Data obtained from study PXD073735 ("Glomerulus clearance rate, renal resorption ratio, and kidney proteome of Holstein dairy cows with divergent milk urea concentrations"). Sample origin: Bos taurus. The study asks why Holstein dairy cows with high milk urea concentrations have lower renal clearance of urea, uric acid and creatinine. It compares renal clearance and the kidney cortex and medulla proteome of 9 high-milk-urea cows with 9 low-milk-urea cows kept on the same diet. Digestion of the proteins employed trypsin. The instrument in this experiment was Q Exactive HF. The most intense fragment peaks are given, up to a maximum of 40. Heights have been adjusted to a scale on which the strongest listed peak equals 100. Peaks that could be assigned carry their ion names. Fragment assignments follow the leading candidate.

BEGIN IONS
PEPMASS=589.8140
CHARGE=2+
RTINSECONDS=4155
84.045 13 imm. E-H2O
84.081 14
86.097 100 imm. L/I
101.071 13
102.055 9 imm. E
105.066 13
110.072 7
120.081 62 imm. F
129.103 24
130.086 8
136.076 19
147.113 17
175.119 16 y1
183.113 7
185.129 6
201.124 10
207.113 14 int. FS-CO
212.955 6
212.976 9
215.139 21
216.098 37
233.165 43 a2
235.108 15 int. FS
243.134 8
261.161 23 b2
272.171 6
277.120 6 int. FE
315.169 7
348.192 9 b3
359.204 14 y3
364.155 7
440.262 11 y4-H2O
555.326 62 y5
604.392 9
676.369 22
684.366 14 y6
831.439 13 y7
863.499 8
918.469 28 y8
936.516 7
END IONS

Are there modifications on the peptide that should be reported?
No, none.

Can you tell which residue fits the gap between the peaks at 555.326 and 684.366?
A gap of 129.040 fits glutamate (E), residue mass 129.043.

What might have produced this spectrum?
1. LFSFEPVPSR (0.99)

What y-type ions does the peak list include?
y1, y3, y5, y6, y7 and y8.

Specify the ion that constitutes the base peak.
mz=86.097; ion=imm. L/I; description=the immonium ion of leucine or isoleucine